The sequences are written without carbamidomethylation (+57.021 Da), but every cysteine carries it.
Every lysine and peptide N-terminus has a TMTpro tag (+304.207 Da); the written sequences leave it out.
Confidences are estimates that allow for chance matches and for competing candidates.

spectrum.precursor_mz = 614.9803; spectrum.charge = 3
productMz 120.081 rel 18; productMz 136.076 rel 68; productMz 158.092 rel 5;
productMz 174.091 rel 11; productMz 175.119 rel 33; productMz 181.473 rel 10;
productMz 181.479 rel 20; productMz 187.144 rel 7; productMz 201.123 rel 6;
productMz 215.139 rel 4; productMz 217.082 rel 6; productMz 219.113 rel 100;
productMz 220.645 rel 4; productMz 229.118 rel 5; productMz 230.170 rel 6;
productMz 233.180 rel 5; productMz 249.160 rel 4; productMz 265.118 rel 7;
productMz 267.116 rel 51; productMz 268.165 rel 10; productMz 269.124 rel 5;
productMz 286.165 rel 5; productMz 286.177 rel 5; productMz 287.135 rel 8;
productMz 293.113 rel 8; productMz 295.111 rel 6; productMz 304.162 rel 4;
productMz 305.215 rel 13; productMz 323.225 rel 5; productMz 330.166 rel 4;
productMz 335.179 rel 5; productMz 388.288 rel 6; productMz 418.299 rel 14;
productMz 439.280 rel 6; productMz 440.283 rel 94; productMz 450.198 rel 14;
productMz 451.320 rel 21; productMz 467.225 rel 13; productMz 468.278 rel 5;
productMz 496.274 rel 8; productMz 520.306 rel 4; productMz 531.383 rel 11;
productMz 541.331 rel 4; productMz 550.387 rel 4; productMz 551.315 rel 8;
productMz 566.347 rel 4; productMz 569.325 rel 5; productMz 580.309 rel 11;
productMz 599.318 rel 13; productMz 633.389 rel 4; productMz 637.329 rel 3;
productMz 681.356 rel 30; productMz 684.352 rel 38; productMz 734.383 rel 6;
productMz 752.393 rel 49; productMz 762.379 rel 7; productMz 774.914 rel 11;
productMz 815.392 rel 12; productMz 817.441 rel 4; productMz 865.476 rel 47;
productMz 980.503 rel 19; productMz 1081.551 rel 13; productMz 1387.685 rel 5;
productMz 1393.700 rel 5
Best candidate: YMYTDLATIYER
Confidence: 99%
PTMs: only the fixed ones | Formula: C78[13C]7H128N16[15N]2O25S | Theoretical neutral mass: 1841.9194 Da | Precursor error: -0.2 ppm | Matched intensity: 61% | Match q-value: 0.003 | Neutral mass: 1841.919 Da | Specificity: one end was not made by the enzyme | Order taken from the database: none
Peak annotations: 175.119 y1+, 304.162 y2+, 467.225 y3+, 580.309 y4+, 681.356 y5+, 752.393 y6+, 865.476 y7+, 980.503 y8+, 1081.551 y9+, 468.278 b1+, 599.318 b2+, 762.379 b3+, 158.092 y1-NH3+, 287.135 y2-NH3+, 450.198 y3-NH3+, 440.283 a1+, 734.383 a3+, 187.144 internal TI-CO, 201.123 internal DL-CO, 215.139 internal TI, 217.082 internal TD, 229.118 internal DL, 265.118 internal YT, 267.116 internal MY-CO, 268.165 internal LAT-H2O, 286.177 internal LAT, 293.113 internal YE, 295.111 internal MY, 330.166 internal TDL, 136.076 immonium Y, 305.215 whole tag

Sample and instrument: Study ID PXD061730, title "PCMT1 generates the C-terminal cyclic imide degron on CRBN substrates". The study's record names Homo sapiens and Mus musculus. Conditions of this sample: run type: fraction series; material: hippocampus; tmt channels: wild type and Crbn knockout mice (4 each); fraction: 7. The enzyme used for digestion was trypsin. Spectra were acquired by HCD fragmentation; the instrument was Orbitrap Eclipse.